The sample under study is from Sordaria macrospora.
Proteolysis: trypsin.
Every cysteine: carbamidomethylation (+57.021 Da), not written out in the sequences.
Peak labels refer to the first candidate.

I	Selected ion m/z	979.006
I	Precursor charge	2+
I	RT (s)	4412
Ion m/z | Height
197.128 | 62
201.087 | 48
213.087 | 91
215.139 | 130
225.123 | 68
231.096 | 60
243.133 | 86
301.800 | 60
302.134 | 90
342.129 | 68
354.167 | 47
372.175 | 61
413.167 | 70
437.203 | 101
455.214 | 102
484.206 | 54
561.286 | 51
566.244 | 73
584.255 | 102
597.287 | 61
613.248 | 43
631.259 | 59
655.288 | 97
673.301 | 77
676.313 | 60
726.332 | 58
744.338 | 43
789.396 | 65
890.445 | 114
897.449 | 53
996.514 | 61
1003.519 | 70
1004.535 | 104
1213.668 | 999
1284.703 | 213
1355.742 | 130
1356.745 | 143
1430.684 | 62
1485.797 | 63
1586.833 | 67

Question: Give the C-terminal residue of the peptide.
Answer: Lysine, K.

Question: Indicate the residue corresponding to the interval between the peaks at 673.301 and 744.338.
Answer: The residue mass of alanine (A) is 71.037, which matches the gap of 71.037.

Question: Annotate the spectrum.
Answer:
  1213.668 y11
  1284.703 y12
  1356.745 y13 isotope
  1355.742 y13
  215.139 a2
  890.445 y8
  584.255 b5-H2O
  455.214 b4-H2O
  655.288 b6-H2O
  213.087 ET-H2O internal
  302.134 TEA internal
  243.133 b2
  673.301 b6
  1003.519 y9
  225.123 b2-H2O
  789.396 y7
  372.175 b3
  676.313 y6
  231.096 ET internal
  726.332 b7-H2O
  561.286 y5
  201.087 EA internal
  354.167 b3-H2O
  744.338 b7

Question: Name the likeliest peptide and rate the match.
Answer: EIETEAAPILTLDDEVAK, 99%

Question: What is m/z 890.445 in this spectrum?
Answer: The peak at m/z 890.445 comes from y8, that is, the last 8 residues (TLDDEVAK), charge 1+.

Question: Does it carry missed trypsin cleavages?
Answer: There are none.